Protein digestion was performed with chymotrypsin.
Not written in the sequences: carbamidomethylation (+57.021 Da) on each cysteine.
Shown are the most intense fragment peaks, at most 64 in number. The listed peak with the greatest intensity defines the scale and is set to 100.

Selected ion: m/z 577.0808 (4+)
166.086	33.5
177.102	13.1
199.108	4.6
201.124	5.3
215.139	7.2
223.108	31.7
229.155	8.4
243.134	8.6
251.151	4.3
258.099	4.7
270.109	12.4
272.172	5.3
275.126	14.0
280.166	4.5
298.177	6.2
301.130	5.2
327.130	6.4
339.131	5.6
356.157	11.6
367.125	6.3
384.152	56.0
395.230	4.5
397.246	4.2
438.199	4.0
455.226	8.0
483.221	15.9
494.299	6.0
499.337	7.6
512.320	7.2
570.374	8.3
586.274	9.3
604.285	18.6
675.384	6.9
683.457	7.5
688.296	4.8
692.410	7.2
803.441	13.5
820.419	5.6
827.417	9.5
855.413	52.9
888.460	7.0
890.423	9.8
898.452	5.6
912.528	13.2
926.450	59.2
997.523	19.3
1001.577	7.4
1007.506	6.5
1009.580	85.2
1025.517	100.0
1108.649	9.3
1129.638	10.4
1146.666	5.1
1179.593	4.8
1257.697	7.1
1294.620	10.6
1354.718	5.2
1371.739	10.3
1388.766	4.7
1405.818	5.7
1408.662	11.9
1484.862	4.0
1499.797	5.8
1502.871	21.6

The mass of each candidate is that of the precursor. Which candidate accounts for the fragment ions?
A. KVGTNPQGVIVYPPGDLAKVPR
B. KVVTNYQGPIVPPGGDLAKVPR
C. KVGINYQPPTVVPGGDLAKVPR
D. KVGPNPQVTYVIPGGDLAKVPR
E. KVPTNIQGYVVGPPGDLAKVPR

(C)
Matching b and y ions: 4 for A, 6 for B, 12 for C, 6 for D and 4 for E.

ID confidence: 99%
Identified fragments: 1009.580 y10, 1502.871 y15, 803.441 b7, 912.528 y9, 1108.649 y11, 570.374 y5, 499.337 y4, 683.457 y6, 512.320 b5, 675.384 b6, 327.130 int(PGGD), 298.177 int(PTV), 494.299 int(PPTVV), 1405.818 y14, 272.172 y2, 395.230 int(PPTV), 280.166 int(PTV-H2O), 397.246 int(PTVV), 1484.862 y15-H2O